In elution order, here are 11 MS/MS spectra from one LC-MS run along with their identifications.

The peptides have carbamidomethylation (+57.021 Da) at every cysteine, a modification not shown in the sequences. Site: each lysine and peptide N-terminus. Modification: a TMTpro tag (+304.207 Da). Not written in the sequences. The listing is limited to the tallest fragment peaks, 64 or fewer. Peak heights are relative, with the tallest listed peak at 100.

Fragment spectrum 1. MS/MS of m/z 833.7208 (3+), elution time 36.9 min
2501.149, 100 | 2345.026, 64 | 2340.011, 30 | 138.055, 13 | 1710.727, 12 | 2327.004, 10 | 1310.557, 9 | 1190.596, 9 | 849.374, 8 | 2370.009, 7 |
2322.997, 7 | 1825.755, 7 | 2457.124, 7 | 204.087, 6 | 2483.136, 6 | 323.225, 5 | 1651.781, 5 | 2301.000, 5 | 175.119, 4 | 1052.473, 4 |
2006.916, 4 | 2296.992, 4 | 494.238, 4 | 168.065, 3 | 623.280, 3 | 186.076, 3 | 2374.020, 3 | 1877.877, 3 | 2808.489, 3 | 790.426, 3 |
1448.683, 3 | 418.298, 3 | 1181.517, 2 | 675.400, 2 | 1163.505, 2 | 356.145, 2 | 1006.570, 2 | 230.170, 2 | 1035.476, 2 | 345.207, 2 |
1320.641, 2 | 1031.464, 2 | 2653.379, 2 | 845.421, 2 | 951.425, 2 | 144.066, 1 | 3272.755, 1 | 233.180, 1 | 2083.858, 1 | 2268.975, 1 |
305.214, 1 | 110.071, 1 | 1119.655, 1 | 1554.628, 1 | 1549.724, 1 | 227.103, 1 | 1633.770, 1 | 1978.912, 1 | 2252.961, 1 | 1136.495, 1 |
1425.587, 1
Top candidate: LQEDREDEETTPEEMSTR
Confidence in the match: 0.90
Chemical formula: C94[13C]7H164N26[15N]2O43S; Calculated mass: 2498.1403 Da; Bond coverage: 10 of 17; Observed mass: 2498.141 Da; Stretches of unproven order: Q2-E3, R5-D7, P12-E13, M15-T17
Annotation:
  1190.60 b7
  849.37 y7
  175.12 y1
  494.24 y4
  623.28 y5
  790.43 b4
  1448.68 b9
  418.30 b1
  675.40 b3
  305.21 tag ion
  1549.72 b10

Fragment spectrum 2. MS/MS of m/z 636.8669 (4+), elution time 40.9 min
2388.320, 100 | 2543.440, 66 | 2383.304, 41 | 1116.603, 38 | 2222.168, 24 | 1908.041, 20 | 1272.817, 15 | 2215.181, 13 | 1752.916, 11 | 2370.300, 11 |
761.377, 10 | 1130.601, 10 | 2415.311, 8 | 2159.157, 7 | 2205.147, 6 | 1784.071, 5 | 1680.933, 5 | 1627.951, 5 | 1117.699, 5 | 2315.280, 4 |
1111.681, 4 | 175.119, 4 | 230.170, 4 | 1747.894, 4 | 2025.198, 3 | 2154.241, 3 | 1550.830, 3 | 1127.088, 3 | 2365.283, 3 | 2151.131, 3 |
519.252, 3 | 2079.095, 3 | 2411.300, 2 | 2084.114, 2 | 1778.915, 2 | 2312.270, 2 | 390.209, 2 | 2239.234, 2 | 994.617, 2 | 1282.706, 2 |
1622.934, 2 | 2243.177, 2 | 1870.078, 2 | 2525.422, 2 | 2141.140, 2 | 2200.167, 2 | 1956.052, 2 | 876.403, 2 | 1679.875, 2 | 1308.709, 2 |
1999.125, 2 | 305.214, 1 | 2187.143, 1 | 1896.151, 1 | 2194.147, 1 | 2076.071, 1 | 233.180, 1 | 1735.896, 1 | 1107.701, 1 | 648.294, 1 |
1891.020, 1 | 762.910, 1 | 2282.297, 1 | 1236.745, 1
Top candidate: QKEIEKDLEEQSR
Confidence in the match: 0.90
Chemical formula: C91[13C]21H189N23[15N]6O36; Calculated mass: 2543.4377 Da; Bond coverage: 10 of 12; Observed mass: 2543.438 Da; Stretches of unproven order: Q1-K2, Q11-S12
Annotation:
  761.38 y6
  1784.07 b7
  175.12 y1
  1550.83 y10
  519.25 y4
  390.21 y3
  994.62 b3
  876.40 y7
  1679.88 y11
  1308.71 y8
  305.21 tag ion
  1107.70 b4
  648.29 y5
  1236.75 b5

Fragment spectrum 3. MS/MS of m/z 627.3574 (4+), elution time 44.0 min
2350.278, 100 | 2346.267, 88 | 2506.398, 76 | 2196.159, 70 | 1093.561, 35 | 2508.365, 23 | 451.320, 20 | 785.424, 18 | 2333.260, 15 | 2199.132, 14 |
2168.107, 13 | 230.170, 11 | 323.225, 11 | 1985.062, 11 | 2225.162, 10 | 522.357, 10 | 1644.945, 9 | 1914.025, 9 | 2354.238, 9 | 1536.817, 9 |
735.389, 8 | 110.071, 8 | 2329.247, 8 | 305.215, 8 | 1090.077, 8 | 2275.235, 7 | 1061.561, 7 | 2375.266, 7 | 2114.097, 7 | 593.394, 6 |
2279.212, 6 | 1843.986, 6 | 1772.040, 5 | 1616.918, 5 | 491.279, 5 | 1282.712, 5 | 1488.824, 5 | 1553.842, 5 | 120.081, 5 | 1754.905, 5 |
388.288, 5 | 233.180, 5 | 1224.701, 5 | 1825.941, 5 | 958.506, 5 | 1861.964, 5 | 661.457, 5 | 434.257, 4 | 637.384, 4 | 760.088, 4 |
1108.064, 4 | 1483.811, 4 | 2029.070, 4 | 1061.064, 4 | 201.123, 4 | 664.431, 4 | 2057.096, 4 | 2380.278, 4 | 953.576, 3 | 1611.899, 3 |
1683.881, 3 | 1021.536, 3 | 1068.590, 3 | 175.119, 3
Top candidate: EVSDKDRDFAAAAAK
Confidence in the match: 0.99
Chemical formula: C91[13C]21H183N23[15N]6O34; Calculated mass: 2505.4009 Da; Bond coverage: 8 of 14; Observed mass: 2505.400 Da; Stretches of unproven order: V2-D4, K5-D6, R7-D8, F9-A11
Annotation:
  2506.40 precursor
  451.32 y1
  1985.06 b13
  522.36 y2
  1914.03 b12
  1536.82 b8-NH3
  735.39 b4
  305.22 tag ion
  593.39 y3
  1772.04 y11
  1282.71 b6
  1553.84 b8
  120.08 imm. F
  1224.70 y9
  434.26 b1
  664.43 y4
  953.58 y7
  1683.88 b9-NH3

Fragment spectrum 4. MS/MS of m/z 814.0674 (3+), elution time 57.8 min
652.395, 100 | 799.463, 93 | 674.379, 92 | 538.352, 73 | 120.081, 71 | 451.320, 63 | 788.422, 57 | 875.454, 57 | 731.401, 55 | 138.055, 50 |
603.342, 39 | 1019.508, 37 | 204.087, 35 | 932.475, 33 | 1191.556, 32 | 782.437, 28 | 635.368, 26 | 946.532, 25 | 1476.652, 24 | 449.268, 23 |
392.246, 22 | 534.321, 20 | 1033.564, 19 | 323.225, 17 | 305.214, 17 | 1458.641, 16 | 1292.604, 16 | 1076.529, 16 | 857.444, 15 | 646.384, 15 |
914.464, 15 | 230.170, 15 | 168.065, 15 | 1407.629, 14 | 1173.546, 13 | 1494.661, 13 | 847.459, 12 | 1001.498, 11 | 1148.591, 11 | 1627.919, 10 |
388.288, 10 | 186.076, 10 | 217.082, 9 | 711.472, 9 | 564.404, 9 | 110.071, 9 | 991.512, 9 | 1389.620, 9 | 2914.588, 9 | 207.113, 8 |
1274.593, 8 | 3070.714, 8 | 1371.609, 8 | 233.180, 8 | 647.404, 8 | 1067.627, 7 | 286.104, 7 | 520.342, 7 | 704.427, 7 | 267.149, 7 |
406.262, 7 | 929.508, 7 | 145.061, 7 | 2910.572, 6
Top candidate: SGPGAGGSGSGDTDSFFNSK
Confidence in the match: 0.99
Chemical formula: C91[13C]14H160N24[15N]4O38; Calculated mass: 2439.1799 Da; Bond coverage: 18 of 19; Observed mass: 2439.180 Da; Stretches of unproven order: P3-G4
Annotation:
  652.40 y3
  799.46 y4
  674.38 b5
  538.35 y2
  120.08 imm. F
  451.32 y1
  788.42 b7
  875.45 b8
  731.40 b6
  603.34 b4
  1019.51 b10
  932.48 b9
  1191.56 b12
  782.44 y4-NH3
  635.37 y3-NH3
  946.53 y5
  1476.65 b15-H2O
  449.27 b2
  392.25 b1
  1033.56 y6
  305.21 tag ion
  1292.60 b13
  1076.53 b11
  857.44 b8-H2O
  646.38 a5
  914.46 b9-H2O
  1407.63 b14
  1173.55 b12-H2O
  1494.66 b15
  847.46 a8
  1001.50 b10-H2O
  1148.59 y7
  217.08 int. DT
  991.51 a10
  1389.62 b14-H2O
  1274.59 b13-H2O
  520.34 y2-H2O
  929.51 y5-NH3
  145.06 int. GS

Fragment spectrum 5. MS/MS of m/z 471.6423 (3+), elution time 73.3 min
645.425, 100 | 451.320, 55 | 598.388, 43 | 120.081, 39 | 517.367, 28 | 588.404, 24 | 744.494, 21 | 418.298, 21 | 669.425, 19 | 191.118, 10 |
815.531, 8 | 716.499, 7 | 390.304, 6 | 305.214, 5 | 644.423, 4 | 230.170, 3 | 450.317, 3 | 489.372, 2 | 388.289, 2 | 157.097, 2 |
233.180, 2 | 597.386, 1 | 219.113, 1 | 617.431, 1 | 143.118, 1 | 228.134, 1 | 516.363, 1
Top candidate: LVAGVAFK
Confidence in the match: 0.99
Chemical formula: C55[13C]14H115N11[15N]4O15; Calculated mass: 1411.9048 Da; Bond coverage: 7 of 7; Observed mass: 1411.905 Da; Stretches of unproven order: none
Annotation:
  645.43 b4
  451.32 y1
  598.39 y2
  120.08 imm. F
  517.37 b2
  588.40 b3
  744.49 b5
  418.30 b1
  669.43 y3
  191.12 int. AF-CO
  815.53 b6
  716.50 a5
  390.30 a1
  305.21 tag ion
  489.37 a2
  157.10 int. GV
  219.11 int. AF
  617.43 a4
  228.13 int. VAG

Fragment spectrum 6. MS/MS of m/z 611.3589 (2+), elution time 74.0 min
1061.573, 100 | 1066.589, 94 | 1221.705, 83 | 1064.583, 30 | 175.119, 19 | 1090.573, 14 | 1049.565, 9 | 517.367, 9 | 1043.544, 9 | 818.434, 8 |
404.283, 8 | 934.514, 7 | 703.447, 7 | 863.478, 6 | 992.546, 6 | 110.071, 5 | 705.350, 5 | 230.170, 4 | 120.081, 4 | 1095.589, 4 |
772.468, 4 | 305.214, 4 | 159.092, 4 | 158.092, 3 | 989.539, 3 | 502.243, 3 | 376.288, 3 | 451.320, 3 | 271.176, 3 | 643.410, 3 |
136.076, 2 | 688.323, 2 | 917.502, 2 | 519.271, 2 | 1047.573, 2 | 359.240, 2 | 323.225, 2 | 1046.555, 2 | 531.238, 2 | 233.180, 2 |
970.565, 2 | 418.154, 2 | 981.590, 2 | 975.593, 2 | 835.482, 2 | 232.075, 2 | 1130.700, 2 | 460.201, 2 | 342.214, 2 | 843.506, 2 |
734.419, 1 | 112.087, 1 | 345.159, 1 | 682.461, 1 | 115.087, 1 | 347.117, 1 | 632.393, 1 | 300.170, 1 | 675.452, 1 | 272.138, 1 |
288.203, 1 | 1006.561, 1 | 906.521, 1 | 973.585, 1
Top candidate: VLWCALR
Confidence in the match: 0.99
Chemical formula: C50[13C]7H93N13[15N]2O12S; Calculated mass: 1220.7024 Da; Bond coverage: 6 of 6; Observed mass: 1220.703 Da; Stretches of unproven order: none
Annotation:
  1221.71 precursor
  175.12 y1
  517.37 b2
  818.43 y6
  404.28 b1
  934.51 b5
  703.45 b3
  863.48 b4
  705.35 y5
  305.21 tag ion
  159.09 imm. W
  158.09 y1-NH3
  502.24 y4-NH3
  376.29 a1
  271.18 y2-NH3
  688.32 y5-NH3
  519.27 y4
  359.24 y3
  835.48 a4
  342.21 y3-NH3
  112.09 imm. R-NH3
  675.45 a3
  288.20 y2
  906.52 a5

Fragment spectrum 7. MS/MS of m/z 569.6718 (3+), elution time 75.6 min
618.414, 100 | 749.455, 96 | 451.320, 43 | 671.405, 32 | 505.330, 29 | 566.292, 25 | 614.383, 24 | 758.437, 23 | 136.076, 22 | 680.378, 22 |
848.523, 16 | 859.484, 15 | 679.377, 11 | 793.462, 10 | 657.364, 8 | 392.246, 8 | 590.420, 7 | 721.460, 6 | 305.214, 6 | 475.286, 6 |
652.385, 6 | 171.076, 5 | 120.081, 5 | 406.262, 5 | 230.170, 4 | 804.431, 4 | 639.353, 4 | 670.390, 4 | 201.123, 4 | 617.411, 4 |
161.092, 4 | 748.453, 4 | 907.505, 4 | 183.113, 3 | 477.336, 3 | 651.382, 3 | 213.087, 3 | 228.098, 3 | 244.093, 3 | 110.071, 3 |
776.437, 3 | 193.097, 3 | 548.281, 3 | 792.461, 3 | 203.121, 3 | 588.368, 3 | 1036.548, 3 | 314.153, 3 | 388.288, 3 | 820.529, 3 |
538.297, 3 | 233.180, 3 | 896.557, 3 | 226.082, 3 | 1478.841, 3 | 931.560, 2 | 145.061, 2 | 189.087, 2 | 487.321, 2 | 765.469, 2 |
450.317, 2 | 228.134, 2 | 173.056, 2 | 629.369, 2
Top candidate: SLLMVTSGYK
Confidence in the match: 0.99
Chemical formula: C65[13C]14H133N13[15N]4O21S; Calculated mass: 1705.9934 Da; Bond coverage: 9 of 9; Observed mass: 1705.994 Da; Stretches of unproven order: none
Annotation:
  618.41 b3
  749.46 b4
  451.32 y1
  671.41 y3
  505.33 b2
  614.38 y2
  758.44 y4
  136.08 imm. Y
  848.52 b5
  859.48 y5
  392.25 b1
  590.42 a3
  721.46 a4
  305.21 tag ion
  171.08 int. TS-H2O
  201.12 int. VT
  161.09 int. TS-CO
  183.11 int. VT-H2O
  477.34 a2
  820.53 a5
  931.56 b6-H2O
  145.06 int. SG
  189.09 int. TS
  487.32 b2-H2O

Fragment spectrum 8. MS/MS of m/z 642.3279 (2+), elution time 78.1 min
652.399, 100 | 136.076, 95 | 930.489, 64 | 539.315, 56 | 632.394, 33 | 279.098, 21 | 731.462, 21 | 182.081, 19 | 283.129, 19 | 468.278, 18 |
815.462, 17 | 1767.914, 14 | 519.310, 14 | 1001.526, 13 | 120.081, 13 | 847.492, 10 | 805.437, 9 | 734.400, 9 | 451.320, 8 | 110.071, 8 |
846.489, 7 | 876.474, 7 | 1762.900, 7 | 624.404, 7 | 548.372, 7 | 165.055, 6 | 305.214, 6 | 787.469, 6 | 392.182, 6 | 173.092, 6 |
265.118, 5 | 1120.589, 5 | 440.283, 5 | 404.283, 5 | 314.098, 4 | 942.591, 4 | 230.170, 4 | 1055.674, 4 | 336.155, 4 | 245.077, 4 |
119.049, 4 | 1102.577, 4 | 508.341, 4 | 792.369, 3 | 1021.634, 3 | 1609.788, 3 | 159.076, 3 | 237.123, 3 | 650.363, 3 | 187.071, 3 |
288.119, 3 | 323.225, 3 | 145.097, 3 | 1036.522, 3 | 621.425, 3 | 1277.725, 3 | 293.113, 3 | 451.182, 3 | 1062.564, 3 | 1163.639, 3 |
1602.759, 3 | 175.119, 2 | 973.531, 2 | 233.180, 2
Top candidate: YALYDATY
Confidence in the match: 0.99
Chemical formula: C55[13C]7H87N9[15N]2O18; Calculated mass: 1282.6406 Da; Bond coverage: 7 of 7; Observed mass: 1282.641 Da; Stretches of unproven order: none
Annotation:
  652.40 b3
  136.08 imm. Y
  930.49 b5
  539.32 b2
  279.10 int. YD
  182.08 y1
  283.13 y2
  468.28 b1
  815.46 b4
  1001.53 b6
  624.40 a3
  305.21 tag ion
  787.47 a4
  392.18 int. LYD
  173.09 int. AT
  265.12 y2-H2O
  440.28 a1
  336.16 y3-H2O
  1102.58 b7
  159.08 int. DA-CO
  187.07 int. DA
  288.12 int. DAT
  145.10 int. AT-CO
  451.18 y4-H2O
  973.53 a6

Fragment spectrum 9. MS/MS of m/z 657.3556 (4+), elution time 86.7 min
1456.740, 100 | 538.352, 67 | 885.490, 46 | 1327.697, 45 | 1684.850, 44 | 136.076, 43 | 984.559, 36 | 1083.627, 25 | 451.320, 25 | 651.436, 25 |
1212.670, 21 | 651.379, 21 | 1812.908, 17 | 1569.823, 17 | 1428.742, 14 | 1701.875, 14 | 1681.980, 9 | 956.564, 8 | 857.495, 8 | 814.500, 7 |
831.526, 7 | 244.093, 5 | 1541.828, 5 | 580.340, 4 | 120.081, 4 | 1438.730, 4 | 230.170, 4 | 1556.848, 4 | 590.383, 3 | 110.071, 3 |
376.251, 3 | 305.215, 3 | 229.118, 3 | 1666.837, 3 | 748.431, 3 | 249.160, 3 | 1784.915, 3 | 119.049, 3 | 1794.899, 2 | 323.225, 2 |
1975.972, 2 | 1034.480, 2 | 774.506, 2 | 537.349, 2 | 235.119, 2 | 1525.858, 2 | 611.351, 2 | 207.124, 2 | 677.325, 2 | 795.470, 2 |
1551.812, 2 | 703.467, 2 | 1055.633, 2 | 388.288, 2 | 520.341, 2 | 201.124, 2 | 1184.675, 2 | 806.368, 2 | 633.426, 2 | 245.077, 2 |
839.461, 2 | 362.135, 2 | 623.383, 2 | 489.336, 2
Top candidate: AFGAPHVVEDEIDQYLSK
Confidence in the match: 0.99
Chemical formula: C107[13C]14H186N24[15N]4O36; Calculated mass: 2625.3936 Da; Bond coverage: 16 of 17; Observed mass: 2625.393 Da; Stretches of unproven order: F2-G3
Annotation:
  1456.74 b11
  538.35 y2
  885.49 b6
  1327.70 b10
  1684.85 b13
  136.08 imm. Y
  984.56 b7
  1083.63 b8
  451.32 y1
  651.44 y3
  1212.67 b9
  651.38 b4
  1812.91 b14
  1569.82 b12
  1428.74 a11
  956.56 a7
  857.50 a6
  814.50 y4
  244.09 int. DQ
  1541.83 a12
  580.34 b3
  120.08 imm. F
  1438.73 b11-H2O
  110.07 imm. H
  376.25 b1
  305.22 tag ion
  229.12 int. VE
  1666.84 b13-H2O
  748.43 b5
  1784.92 a14
  1794.90 b14-H2O
  1975.97 b15
  235.12 int. PH
  207.12 int. PH-CO
  677.33 int. PHVVED
  1551.81 b12-H2O
  1055.63 a8
  520.34 y2-H2O
  201.12 int. LS
  1184.68 a9
  633.43 y3-H2O
  245.08 int. ED
  623.38 a4

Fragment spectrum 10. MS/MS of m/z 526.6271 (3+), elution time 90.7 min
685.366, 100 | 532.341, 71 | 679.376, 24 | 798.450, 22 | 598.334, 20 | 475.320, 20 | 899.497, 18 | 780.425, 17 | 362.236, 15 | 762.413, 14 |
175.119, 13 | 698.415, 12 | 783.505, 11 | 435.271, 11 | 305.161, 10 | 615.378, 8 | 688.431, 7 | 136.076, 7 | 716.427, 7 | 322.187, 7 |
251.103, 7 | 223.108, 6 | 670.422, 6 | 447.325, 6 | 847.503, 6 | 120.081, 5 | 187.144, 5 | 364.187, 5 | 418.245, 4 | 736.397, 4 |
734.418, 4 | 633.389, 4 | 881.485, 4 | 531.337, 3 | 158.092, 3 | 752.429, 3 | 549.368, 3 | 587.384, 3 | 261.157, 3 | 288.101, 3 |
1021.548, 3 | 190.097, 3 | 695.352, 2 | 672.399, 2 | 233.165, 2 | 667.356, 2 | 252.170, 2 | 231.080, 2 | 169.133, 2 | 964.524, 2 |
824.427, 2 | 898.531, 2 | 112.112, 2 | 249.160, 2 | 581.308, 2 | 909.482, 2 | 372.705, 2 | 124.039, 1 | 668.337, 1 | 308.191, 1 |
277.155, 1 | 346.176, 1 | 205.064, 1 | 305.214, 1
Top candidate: GLGM[+15.9949]TLSYLFR
Confidence in the match: 0.99
Chemical formula: C66[13C]7H117N15[15N]2O19S; Calculated mass: 1576.8608 Da; Bond coverage: 10 of 10; Observed mass: 1576.859 Da; Stretches of unproven order: none
Annotation:
  685.37 y5
  532.34 b3
  679.38 b4
  798.45 y6
  598.33 y4
  475.32 b2
  899.50 y7
  780.43 b5
  362.24 b1
  762.41 b5-H2O
  175.12 y1
  435.27 y3
  305.16 y2-NH3
  615.38 b4-CH4SO
  136.08 imm. Y
  716.43 b5-CH4SO
  322.19 y2
  251.10 int. SY
  223.11 int. SY-CO
  447.33 a2
  120.08 imm. F
  364.19 int. LSY
  418.25 y3-NH3
  881.49 y7-H2O
  158.09 y1-NH3
  752.43 a5
  261.16 int. LF
  233.17 int. LF-CO
  667.36 y5-H2O
  249.16 int. YL-CO
  581.31 y4-NH3
  668.34 y5-NH3
  277.16 int. YL
  346.18 int. LSY-H2O
  205.06 int. GM[+15.9949]
  305.21 tag ion

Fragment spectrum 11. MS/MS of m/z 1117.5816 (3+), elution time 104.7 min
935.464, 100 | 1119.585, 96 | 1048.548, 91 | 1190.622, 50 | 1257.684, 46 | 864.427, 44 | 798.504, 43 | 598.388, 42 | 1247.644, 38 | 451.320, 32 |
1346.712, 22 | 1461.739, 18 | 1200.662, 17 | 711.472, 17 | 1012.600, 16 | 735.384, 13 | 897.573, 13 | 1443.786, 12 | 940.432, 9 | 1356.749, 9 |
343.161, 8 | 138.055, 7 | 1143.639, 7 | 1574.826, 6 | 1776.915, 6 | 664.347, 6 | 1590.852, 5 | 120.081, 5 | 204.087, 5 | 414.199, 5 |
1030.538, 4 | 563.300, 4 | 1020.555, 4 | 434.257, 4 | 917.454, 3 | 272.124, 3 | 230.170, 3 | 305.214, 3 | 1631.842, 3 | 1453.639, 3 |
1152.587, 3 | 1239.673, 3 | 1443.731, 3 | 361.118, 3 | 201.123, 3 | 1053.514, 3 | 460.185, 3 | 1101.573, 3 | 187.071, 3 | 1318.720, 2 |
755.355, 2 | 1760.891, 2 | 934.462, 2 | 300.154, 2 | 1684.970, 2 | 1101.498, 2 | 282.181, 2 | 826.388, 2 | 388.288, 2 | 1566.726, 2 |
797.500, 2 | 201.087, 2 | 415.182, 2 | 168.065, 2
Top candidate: EETAEALAAGVDIGEFSVGGMDVSLFK
Confidence in the match: 0.99
Chemical formula: C136[13C]14H238N30[15N]4O49S; Calculated mass: 3349.7249 Da; Bond coverage: 26 of 26; Observed mass: 3349.723 Da; Stretches of unproven order: none
Annotation:
  935.46 b6
  1119.59 b8
  1048.55 b7
  1190.62 b9
  1257.68 y9
  864.43 b5
  798.50 y4
  598.39 y2
  1247.64 b10
  451.32 y1
  1346.71 b11
  1461.74 b12
  1200.66 y8
  711.47 y3
  1012.60 y6
  735.38 b4
  897.57 y5
  1443.79 y11
  1356.75 y10
  343.16 int. AGVD
  1143.64 y7
  1574.83 b13
  1776.92 y14
  664.35 b3
  1590.85 y12
  120.08 imm. F
  1030.54 b7-H2O
  563.30 b2
  1020.56 a7
  434.26 b1
  917.45 b6-H2O
  272.12 int. AEA
  305.21 tag ion
  1631.84 b14
  1239.67 y9-H2O
  1443.73 b12-H2O
  361.12 int. GGMD
  201.12 int. SL
  1101.57 b8-H2O
  187.07 int. GE
  1318.72 a11
  1760.89 b15
  300.15 int. IGE
  201.09 int. AE
  415.18 int. DIGE

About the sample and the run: The sample was prepared from Rattus norvegicus. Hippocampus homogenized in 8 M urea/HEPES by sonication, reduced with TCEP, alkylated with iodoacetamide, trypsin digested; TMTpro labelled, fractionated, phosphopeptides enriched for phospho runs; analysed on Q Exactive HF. Sample details: material: hippocampus; time: young adult (8 weeks old at start); tmt mix: ethanol gavage and water gavage rats; fraction: 23. Enzyme: trypsin. Mass spectrometer used: Q Exactive HF.